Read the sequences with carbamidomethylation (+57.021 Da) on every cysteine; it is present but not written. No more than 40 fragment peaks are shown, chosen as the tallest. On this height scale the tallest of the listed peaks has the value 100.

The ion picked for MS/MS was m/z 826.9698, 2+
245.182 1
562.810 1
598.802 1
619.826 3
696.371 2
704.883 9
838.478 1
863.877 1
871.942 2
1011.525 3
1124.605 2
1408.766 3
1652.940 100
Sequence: ITSRPGQDGVINAVLL
Reliability: 0.90
Mods: none
Molecular formula: C72H125N21O23
Monoisotopic mass: 1651.9257 Da
Protein match: Small ribosomal subunit protein eS8 (rps8e, A0A1R4A6K2)
Residues: 110-125
Order not shown by the fragments: I1-V10, A13-V14
Ion assignments:
ion	m/z
y2	245.182
b11^2+	562.810
b12^2+	619.826
b14-17^2+	696.371
b14^2+	704.883
b10	1011.525
b11	1124.605
b14	1408.766
prec	1652.940

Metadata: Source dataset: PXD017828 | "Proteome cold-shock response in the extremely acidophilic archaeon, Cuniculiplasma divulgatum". The material is from Cuniculiplasma divulgatum. The sample: strain: S5 (JCM 30642T); material: cells; medium: modified DSMZ medium 88. Proteins were subjected to digestion with trypsin.